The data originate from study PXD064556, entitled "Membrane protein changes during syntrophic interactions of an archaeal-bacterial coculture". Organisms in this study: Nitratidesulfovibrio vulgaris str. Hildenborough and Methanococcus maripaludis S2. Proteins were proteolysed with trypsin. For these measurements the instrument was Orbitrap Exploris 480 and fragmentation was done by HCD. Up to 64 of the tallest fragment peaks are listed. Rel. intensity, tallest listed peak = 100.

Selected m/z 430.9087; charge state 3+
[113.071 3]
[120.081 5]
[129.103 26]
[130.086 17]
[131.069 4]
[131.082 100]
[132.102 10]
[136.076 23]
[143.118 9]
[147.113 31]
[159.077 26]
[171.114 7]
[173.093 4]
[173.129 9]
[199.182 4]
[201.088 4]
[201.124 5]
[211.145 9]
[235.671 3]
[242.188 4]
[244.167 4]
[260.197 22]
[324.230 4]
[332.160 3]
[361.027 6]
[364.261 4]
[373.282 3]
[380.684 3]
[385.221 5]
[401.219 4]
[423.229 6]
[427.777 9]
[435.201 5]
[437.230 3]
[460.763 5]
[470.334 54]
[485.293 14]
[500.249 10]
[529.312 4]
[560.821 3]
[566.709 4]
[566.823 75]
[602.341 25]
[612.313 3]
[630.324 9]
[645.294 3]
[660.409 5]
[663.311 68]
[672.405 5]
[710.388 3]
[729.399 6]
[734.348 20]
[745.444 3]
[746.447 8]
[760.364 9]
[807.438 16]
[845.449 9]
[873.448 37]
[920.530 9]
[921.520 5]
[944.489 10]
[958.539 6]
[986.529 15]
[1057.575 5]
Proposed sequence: SAYDRIDPLLK (confident)
Molecular formula: C58H95N15O18; Calculated monoisotopic mass: 1289.6980 Da; Mass error: +4.9 ppm; Bond coverage: 8 of 10; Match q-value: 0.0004; Protein match: FIST N domain protein (MMP1305, Q6LXP4); Position in protein: 432-442; Residues whose order the peaks leave open: R5-D7
Annotated peaks: 129.103 -> y1-H2O; 130.086 -> y1-NH3; 131.082 -> a2; 136.076 -> Imm-Y; 147.113 -> y1; 159.077 -> b2; 211.145 -> internal-PL; 235.671 -> y4^2; 242.188 -> y2-H2O; 260.197 -> y2; 324.230 -> internal-PLL; 373.282 -> y3; 385.221 -> internal-DRI; 427.777 -> y7^2; 435.201 -> internal-YDR; 470.334 -> y4; 485.293 -> y8^2; 500.249 -> internal-DRID; 566.823 -> y9^2; 602.341 -> y10^2